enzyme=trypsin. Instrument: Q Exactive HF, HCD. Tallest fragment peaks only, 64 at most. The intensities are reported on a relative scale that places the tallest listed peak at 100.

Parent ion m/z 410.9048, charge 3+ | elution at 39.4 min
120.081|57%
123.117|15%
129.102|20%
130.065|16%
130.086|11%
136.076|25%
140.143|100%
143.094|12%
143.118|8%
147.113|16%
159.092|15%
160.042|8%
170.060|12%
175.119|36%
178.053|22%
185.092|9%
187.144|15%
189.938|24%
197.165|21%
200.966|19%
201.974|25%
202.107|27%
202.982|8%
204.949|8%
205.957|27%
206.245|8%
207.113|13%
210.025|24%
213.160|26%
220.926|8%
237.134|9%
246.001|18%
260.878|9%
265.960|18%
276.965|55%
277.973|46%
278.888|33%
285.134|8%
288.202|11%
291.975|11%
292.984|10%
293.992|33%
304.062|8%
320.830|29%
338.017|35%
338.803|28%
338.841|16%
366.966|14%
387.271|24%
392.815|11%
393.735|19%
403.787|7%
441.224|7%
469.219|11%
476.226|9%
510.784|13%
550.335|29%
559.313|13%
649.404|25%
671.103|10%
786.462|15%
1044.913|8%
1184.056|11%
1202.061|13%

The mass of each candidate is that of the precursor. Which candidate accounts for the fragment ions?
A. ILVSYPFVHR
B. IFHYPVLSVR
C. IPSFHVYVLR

C, peptide IPSFHVYVLR. b and y ions matched in the spectrum: 2 for A, 2 for B and 9 for C.

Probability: 0.99
Ion assignments:
  120.081 imm F
  136.076 imm Y
  175.119 y1
  288.202 y2
  387.271 y3
  393.735 y6(2+)
  469.219 internal PSFH
  510.784 y8(2+)
  550.335 y4
  559.313 y9(2+)
  649.404 y5
  786.462 y6